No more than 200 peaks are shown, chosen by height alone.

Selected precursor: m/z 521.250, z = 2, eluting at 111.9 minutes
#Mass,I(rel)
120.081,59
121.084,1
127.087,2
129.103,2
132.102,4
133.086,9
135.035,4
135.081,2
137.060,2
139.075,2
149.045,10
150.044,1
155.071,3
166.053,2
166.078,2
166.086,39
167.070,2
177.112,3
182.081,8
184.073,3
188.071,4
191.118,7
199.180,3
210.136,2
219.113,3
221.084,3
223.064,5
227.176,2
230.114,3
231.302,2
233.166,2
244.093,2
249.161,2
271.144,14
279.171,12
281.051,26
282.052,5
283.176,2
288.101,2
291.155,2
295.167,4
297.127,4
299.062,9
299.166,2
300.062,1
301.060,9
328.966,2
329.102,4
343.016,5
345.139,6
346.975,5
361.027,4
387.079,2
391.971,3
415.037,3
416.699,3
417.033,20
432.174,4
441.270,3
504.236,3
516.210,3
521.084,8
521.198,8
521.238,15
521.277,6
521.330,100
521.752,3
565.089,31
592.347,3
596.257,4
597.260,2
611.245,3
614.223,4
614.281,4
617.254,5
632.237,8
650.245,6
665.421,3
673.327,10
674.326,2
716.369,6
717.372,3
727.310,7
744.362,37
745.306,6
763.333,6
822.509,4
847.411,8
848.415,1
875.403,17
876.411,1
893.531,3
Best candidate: TQDSMSLLF, probability 0.99
Mods: none | Molecular formula: C45H72N10O16S | Explained intensity: 21% | Cleavages seen: 6 of 8 | Species: Homo sapiens
Assigned peaks: 120.081 is imm. F; 121.084 is imm. F iso1; 166.086 is y1; 230.114 is b2; 279.171 is y2; 345.139 is b3; 432.174 is b4; 632.237 is b6-H2O; 650.245 is b6; 763.333 is b7

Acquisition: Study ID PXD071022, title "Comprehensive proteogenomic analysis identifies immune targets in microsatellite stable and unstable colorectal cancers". Organism: Homo sapiens. Conditions of this sample: material: primary tumor tissue (colon); clinical group: gastrointestinal stromal tumor; extract: HLA class I peptides (W6/32 immunoprecipitation). Protease treatment was omitted before the peptides were measured. The measurements were made on Orbitrap Ascend.